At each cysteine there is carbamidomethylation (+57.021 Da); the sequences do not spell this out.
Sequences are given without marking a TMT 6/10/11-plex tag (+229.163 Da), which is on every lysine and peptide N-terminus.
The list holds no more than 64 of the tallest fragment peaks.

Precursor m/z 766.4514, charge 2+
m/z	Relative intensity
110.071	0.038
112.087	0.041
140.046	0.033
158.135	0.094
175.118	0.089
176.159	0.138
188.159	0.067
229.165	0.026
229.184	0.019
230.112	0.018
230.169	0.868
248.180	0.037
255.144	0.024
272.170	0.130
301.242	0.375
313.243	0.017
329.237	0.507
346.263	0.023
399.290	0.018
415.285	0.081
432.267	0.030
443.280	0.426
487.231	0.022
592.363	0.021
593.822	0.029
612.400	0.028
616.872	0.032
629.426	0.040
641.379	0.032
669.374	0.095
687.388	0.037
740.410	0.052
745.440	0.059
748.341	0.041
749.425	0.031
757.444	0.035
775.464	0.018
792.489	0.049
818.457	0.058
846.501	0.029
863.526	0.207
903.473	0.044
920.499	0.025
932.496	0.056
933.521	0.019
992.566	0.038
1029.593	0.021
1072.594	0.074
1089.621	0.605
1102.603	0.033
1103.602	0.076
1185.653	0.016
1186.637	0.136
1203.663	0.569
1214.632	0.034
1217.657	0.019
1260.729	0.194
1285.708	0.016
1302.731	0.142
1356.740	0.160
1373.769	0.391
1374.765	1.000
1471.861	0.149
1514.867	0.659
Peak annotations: whole tag at 230.17; y7 at 1089.62; y8 at 1203.66; b1 at 329.24; b2 at 443.28; a1 at 301.24; y5 at 863.53; b7 at 1260.73; y8-NH3 at 1186.64; y2 at 272.17; b4 at 669.37; y1 at 175.12; a2 at 415.29; y7-NH3 at 1072.59; internal PEAYK at 818.46; b5 at 740.41; y4 at 792.49; b6 at 903.47; Imm-R-NH3 at 112.09; y3 at 629.43; y6 at 992.57; parent-H2O++ at 757.44; a4 at 641.38; y5++ at 432.27; y5-NH3 at 846.50; y8-NH3++ at 593.82; y3-NH3 at 612.40; y2-NH3 at 255.14; internal AYK at 592.36; y4-NH3 at 775.46; y8-H2O at 1185.65
Peptide matches:
  VNPEAYKPR	0.99
Modified residues: only the fixed ones
Chemical formula: C64[13C]8H116N16[15N]2O18
Calculated monoisotopic mass: 1530.8924 Da
Share of listed intensity explained: 58%
Cleavages seen: 8 of 8
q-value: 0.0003
Protein match: Gelsolin-like domain-containing protein (NEMVEDRAFT_v1g98719, A7RZ87)
Protein positions: 163-171
Measured neutral mass: 1530.888 Da
Stretches of unproven order: none

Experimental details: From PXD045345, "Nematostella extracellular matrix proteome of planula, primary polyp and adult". The sample comes from Nematostella vectensis. Sample details: material: decellularized mesoglea (extracellular matrix). The proteins had been digested by trypsin. The mass spectrometer was Q Exactive.